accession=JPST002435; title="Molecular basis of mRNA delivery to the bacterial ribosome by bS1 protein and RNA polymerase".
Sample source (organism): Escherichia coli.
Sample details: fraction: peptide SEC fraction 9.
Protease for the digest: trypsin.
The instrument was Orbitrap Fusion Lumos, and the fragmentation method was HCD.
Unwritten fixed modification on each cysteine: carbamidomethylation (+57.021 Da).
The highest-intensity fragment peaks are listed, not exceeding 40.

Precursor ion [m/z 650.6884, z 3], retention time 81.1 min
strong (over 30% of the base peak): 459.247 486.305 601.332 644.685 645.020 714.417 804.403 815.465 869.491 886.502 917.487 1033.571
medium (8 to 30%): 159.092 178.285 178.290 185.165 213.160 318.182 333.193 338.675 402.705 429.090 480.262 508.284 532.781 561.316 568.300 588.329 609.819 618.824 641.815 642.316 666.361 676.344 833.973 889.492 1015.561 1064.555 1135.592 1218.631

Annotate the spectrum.
486.31 [y4], 601.33 [y5 +D], 714.42 [y6 +L], 815.47 [y7 +T], 886.50 [y8 +A], 1033.57 [y9 +F], 561.32 [b5], 676.34 [b6 +D], 338.68 [b6(2+)], 804.40 [b7 +Q], 402.71 [b7(2+)], 917.49 [b8 +L], 459.25 [b8(2+)], 1064.56 [b9 +F], 532.78 [b9(2+)], 1135.59 [b10 +A], 568.30 [b10(2+)], 618.82 [b11(2+) +T], 1015.56 [y9-18], 508.28 [y9-18(2+)], 1218.63 [b11-18], 609.82 [b11-18(2+)], 666.36 [b12-18(2+)], 889.49 [a8], 644.69 [p-18(3+)], 645.02 [p-18(3+) 13C]

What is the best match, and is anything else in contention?
1. RVYAADQLFATLDPTLR (confidence 99%)

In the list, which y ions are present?
y4, y5, y6, y7, y8 and y9.